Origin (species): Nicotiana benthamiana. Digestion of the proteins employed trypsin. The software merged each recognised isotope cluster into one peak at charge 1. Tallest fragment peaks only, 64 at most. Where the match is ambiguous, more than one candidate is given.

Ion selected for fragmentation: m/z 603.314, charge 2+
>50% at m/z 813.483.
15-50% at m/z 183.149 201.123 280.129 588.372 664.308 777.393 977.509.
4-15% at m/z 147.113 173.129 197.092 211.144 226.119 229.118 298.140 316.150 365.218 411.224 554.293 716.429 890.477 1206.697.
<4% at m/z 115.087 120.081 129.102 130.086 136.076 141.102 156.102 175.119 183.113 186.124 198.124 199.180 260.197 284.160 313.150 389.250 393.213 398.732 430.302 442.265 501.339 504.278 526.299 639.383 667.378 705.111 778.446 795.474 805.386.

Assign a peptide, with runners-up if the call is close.
DISLIC[Carbamidomethyl]DTIR
Certainty: almost certain

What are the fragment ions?
175.119 y1 | 201.123 a2 | 229.118 b2 | 298.140 b3-H2O | 316.150 b3 | 389.250 y3 | 411.224 b4-H2O | 504.278 y4 | 664.308 y5 | 777.393 y6 | 890.477 y7 | 977.509 y8